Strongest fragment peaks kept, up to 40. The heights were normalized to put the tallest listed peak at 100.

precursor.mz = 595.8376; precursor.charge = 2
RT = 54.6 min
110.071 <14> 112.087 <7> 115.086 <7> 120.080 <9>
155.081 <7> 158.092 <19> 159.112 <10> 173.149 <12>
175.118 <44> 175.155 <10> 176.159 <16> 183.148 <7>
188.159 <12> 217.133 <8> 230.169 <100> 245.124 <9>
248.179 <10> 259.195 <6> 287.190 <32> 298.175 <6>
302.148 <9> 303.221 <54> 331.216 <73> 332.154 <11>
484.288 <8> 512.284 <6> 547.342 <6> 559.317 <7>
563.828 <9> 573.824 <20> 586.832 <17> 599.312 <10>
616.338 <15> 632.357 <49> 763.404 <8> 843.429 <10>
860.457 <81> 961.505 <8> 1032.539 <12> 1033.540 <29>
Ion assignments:
175.118,y1 +R
559.317,y5
616.338,y6 +G
763.404,y7 +F
860.457,y8 +P
331.216,b1 +(tmt)-T
632.357,b4 +PFG
158.092,y1-NH3
245.124,y2-NH3
332.154,y3-NH3
599.312,y6-NH3
843.429,y8-NH3
303.221,a1
547.342,a3
586.832,prec-H2O^2+
155.081,int GP
298.175,int PLS
302.148,int PFG
512.284,int PFGPL
112.087,immonium R-NH3
120.080,immonium F
230.169,cleaved tag
Candidate: (tmt)-TPFGPLSSR, very high
Formula: C51[13C]4H88N13[15N]O15
Mass error: -4.3 ppm
Explained intensity: 71%
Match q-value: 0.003
Organism: Mus musculus

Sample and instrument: organism=Mus musculus. Recorded for this sample: material: CD4+ T cell blasts; extract: streptavidin affinity purification; mixed: p110δ-AviTag vs control pull-down, unstimulated vs TCR-stimulated. Digestion enzyme: trypsin. The instrument in this experiment was Q Exactive Plus; ions were fragmented by HCD.